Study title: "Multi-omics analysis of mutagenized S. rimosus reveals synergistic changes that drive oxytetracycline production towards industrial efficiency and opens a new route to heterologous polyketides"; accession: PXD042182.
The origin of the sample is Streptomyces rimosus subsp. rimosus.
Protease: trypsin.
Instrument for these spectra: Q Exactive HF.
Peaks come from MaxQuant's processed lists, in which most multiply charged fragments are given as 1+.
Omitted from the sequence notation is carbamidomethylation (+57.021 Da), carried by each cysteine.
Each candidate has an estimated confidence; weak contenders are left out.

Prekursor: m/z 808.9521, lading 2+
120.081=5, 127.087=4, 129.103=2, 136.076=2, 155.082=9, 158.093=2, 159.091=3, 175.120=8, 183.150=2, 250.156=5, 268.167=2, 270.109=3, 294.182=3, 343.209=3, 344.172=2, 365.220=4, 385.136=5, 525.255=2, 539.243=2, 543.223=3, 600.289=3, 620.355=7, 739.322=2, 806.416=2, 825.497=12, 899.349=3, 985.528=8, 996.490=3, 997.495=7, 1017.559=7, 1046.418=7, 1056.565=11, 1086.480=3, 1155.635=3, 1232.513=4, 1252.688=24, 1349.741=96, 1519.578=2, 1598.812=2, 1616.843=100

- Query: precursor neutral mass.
  The calculation (m/z − 1.00728) × 2 returns 1615.890 Da.

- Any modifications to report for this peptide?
  No, none to report.

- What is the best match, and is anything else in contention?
  GPLPPVACPLGAAALGR [secure, 99%]

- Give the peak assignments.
  127.087 is a2, 155.082 is b2, 158.093 is y1-NH3, 175.120 is y1, 250.156 is b3-H2O, 268.167 is b3, 294.182 is internal PPV, 365.220 is b4, 825.497 is y9, 985.528 is y10, 1056.565 is y11, 1155.635 is y12, 1252.688 is y13, 1349.741 is y14